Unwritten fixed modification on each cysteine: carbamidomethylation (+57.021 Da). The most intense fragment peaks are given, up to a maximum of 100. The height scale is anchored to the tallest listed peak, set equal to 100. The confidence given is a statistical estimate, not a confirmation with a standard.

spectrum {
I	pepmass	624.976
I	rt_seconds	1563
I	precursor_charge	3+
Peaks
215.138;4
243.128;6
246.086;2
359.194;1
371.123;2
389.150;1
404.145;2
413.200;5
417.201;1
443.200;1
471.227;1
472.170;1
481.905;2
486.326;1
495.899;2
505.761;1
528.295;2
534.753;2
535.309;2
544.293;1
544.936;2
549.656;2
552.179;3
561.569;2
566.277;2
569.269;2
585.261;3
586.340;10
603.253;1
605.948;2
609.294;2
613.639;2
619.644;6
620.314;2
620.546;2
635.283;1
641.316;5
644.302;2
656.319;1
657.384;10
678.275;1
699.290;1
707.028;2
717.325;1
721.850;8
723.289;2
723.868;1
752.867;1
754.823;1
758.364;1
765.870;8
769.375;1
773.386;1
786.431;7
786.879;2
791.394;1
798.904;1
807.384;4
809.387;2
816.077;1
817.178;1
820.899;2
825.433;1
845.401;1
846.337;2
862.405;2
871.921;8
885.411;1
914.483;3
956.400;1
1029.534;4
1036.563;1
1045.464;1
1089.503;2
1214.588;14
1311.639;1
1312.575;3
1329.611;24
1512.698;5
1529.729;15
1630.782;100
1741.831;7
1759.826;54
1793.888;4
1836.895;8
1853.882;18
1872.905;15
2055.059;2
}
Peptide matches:
1. IETSLDGENQEAWRPK: 0.50
2. IETSIDGENQEAWRPK: 0.50
Fragment annotation for the leading candidate: 215.14 a2, 413.20 b4-H2O, 505.76 y8-H2O(2+), 544.29 b5, 586.34 y4, 641.32 b6-H2O, 656.32 y11-H2O(2+), 657.38 y5, 721.85 y12(2+), 786.43 y6, 807.38 y14-NH3(2+), 845.40 b8, 914.48 y7, 1214.59 y10, 1312.58 y11-NH3, 1329.61 y11, 1512.70 y13-NH3, 1529.73 y13, 1630.78 y14, 1741.83 y15-H2O, 1759.83 y15, 1872.91 precursor

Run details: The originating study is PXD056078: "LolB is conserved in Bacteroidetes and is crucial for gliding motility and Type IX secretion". Organism of origin: Flavobacterium johnsoniae. Digested with trypsin. Measurements were performed with timsTOF Pro as the instrument.